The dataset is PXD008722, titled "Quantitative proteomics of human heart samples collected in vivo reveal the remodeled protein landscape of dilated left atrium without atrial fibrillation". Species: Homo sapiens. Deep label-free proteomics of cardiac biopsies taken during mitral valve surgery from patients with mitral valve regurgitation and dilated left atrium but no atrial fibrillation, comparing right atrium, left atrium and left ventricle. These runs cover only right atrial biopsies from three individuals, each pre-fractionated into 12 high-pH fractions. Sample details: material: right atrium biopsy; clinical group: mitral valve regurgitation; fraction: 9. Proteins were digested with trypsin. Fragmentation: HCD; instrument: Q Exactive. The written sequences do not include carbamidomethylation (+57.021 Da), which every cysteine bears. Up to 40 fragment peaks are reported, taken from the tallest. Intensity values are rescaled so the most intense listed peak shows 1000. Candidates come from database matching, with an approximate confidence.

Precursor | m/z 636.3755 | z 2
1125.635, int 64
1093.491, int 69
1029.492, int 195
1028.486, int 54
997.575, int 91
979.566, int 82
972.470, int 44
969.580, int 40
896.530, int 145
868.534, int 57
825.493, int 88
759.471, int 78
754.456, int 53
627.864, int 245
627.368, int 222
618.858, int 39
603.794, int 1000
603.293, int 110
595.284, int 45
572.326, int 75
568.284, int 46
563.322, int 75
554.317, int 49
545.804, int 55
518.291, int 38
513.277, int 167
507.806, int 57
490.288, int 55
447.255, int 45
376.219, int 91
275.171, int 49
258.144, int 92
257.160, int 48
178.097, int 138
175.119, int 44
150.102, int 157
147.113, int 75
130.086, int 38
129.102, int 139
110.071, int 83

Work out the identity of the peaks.
- 627.86: p-NH3++
- 627.37: p-H2O++
- 513.28: b4
- 896.53: b8
- 129.10: y1-H2O
- 258.14: y2-NH3
- 997.58: b9
- 376.22: y3
- 825.49: b7
- 979.57: b9-H2O
- 759.47: y7
- 563.32: b10++
- 147.11: y1
- 1125.64: b10
- 868.53: a8
- 490.29: b9-H2O++
- 754.46: b6
- 554.32: b10-H2O++
- 275.17: y2
- 257.16: y2-H2O
- 447.26: y4
- 969.58: a9
- 130.09: y1-NH3
- 518.29: y5

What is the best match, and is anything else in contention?
  RLQDKLAATQK - very strong